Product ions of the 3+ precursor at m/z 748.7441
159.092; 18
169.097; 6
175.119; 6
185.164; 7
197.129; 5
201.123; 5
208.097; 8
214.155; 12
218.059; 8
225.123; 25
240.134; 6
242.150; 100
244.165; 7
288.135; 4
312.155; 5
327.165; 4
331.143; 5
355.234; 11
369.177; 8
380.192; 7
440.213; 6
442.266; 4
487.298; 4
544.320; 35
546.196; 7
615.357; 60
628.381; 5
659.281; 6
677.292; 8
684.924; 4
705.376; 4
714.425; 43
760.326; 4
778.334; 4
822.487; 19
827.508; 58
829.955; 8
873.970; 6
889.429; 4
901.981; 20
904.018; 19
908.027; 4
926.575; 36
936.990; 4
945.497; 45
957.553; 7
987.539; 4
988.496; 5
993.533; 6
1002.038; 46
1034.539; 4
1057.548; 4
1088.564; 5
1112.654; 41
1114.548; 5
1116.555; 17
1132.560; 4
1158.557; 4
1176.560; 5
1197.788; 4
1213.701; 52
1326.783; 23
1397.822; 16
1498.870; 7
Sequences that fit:
* LQLSGSC[Carbamidomethyl]TALTWVLVAGSRPK, 99%
Theoretical neutral mass: 2243.2096 Da
Error: +0.4 ppm
Bond coverage: 16 of 20
From protein: RE25260p (CG2396, Q8SXT6)
Protein's organism: Drosophila melanogaster
Measured neutral mass: 2243.210 Da
Specificity: one end was not made by the enzyme
Stretches of unproven order: L1-Q2, G5-S6, S18-R19, P20-K21
Peak identities:
242.150: b(2)
615.357: y(6)
827.508: y(8)
1213.701: y(11)
1002.038: y(19)^2+
945.497: y(18)^2+
714.425: y(7)
1112.654: y(10)
926.575: y(9)
544.320: y(5)
225.123: b(2)-NH3
1326.783: y(12)
901.981: y(17)^2+
159.092: W immonium
1397.822: y(13)
214.155: a(2)
355.234: b(3)
829.955: y(15)^2+
244.165: y(2)
1498.870: y(14)
993.533: y(19)-NH3^2+
1114.548: b(11)-H2O
201.123: LS internal
487.298: y(4)
1057.548: y(20)-NH3^2+
288.135: TW internal
442.266: b(4)
1132.560: b(11)
936.990: y(18)-NH3^2+

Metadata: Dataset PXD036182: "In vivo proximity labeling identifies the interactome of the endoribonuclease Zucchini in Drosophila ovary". Biological source: Drosophila melanogaster. Experimental condition: material: ovary; extract: streptavidin-enriched biotinylated peptides. Enzymatic digestion was performed using trypsin. Note that the data were acquired on Orbitrap Eclipse with HCD fragmentation.